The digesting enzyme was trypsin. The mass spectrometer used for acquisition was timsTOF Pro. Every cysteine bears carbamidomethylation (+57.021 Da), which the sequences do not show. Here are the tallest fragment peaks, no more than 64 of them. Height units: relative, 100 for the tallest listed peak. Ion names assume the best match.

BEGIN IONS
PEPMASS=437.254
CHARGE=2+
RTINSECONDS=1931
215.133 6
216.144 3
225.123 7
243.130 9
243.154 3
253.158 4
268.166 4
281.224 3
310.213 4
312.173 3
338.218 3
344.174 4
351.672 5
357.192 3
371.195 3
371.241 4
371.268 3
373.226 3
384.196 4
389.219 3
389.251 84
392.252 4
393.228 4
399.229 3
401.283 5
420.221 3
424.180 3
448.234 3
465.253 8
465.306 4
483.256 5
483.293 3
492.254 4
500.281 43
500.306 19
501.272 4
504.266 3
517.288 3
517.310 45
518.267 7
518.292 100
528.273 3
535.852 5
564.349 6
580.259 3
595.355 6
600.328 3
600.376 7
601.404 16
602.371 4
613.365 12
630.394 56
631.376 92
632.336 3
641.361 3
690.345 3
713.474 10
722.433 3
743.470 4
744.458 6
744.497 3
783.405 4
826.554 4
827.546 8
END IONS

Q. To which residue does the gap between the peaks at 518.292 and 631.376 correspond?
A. Observed 113.084, residue mass 113.084, matched to leucine or isoleucine (L/I).

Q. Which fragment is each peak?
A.
mz,ion
225.123,b2-H2O
243.130,b2
371.241,y3-H2O
389.251,y3
500.281,y4-H2O
518.292,y4
613.365,y5-H2O
631.376,y5
744.458,y6

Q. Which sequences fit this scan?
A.
* EILETLR | 0.90

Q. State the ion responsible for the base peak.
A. m/z 518.292 = y4; the last 4 residues (ETLR), charge 1+.

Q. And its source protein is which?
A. Signal peptidase I (B7Z12_07145, A0A258D8Y7), residues 19 to 25; it is shared, with other genes numbering 1.

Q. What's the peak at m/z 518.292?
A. At m/z 518.292 the ion is y4, which denotes the last 4 residues (ETLR), charge 1+.